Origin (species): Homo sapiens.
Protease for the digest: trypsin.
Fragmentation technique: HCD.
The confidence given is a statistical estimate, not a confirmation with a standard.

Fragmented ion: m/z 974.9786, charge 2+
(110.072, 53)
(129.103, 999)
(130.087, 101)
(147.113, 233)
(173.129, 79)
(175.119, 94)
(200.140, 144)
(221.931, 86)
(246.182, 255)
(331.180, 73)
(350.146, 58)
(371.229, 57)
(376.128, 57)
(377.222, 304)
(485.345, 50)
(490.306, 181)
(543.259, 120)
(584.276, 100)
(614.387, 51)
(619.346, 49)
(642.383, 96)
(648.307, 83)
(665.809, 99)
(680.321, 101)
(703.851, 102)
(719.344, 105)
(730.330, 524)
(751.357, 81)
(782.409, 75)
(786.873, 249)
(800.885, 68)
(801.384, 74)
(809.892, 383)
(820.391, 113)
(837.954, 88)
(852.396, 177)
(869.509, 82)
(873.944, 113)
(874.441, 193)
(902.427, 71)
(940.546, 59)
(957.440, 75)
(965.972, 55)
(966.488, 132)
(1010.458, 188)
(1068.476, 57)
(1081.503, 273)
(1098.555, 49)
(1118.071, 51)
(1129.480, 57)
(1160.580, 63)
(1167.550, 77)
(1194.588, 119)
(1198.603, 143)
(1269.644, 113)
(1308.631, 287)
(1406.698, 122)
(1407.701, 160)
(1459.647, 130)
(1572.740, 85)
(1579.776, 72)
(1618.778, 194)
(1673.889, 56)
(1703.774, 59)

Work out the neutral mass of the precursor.
The expression (m/z − 1.00728) × 2 evaluates to 1947.943 Da.

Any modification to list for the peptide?
None.

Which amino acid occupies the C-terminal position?
Lysine, symbol K.

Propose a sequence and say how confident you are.
MAKPDHATSEVYEIMVK
How sure: 99%
Also possible: none in contention

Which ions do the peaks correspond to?
* 110.07 = immonium H
* 129.10 = y(1)-H2O+
* 130.09 = y(1)-NH3+
* 147.11 = y(1)+
* 200.14 = internal AK
* 246.18 = y(2)+
* 331.18 = b(3)+
* 350.15 = internal PDH
* 377.22 = y(3)+
* 490.31 = y(4)+
* 543.26 = b(5)+
* 584.28 = b(11)++
* 619.35 = y(5)+
* 665.81 = b(12)++
* 680.32 = b(6)+
* 703.85 = y(12)++
* 730.33 = b(13)++
* 751.36 = b(7)+
* 782.41 = y(6)+
* 786.87 = b(14)++
* 800.89 = y(14)-H2O++
* 801.38 = y(14)-NH3++
* 809.89 = y(14)++
* 852.40 = b(8)+
* 873.94 = y(15)++
* 874.44 = y(15)++ 13C
* 965.97 = parent-H2O++
* 1068.48 = b(10)+
* 1167.55 = b(11)+
* 1198.60 = y(10)+
* 1269.64 = y(11)+
* 1406.70 = y(12)+
* 1407.70 = y(12)+ 13C
* 1459.65 = b(13)+
* 1572.74 = b(14)+
* 1618.78 = y(14)+
* 1703.77 = b(15)+

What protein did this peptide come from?
Platelet-derived growth factor receptor alpha (PDGFRA, P16234), residues 915 to 931.

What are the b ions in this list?
b3, b5, b6, b7, b8, b10, b11, b12, b13, b14 and b15.